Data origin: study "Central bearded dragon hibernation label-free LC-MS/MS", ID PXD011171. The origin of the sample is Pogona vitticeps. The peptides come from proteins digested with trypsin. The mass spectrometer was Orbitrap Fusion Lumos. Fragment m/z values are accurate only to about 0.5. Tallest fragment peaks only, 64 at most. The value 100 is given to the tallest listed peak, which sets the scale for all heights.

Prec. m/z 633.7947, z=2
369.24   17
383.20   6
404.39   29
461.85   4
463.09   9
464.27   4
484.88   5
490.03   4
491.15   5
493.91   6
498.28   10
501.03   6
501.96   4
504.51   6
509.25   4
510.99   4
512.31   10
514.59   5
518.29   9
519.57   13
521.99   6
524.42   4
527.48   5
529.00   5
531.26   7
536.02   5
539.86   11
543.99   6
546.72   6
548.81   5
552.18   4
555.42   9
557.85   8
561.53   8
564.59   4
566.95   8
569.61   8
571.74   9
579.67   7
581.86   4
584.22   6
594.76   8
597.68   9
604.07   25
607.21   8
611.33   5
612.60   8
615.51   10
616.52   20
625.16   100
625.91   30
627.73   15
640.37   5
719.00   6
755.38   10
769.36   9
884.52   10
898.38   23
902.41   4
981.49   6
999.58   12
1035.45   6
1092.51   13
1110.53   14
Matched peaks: 369.24: y3, 498.28: y4, 755.38: y6, 884.52: y7, 999.58: y8, 383.20: b3, 512.31: b4, 640.37: b5, 769.36: b6, 898.38: b7, 1035.45: b8, 518.29: b8²⁺, 1092.51: b9, 981.49: y8-H2O, 625.16: precursor-H2O²⁺
Leading candidate: (pyro)-QRDEKEEHGR
Match confidence: firm
Modified residues: cyclisation to pyroglutamate on the N-terminus | Calculated monoisotopic mass: 1265.5749 Da | Source protein: Heterogeneous nuclear ribonucleoprotein U-like protein 2 isoform X1 (HNRNPUL2, A0ABM5F445) | Residues: 223-232 | Organism: Pogona vitticeps | Neutral mass: 1265.575 Da | Order not fixed by the main ion series: Q1-R2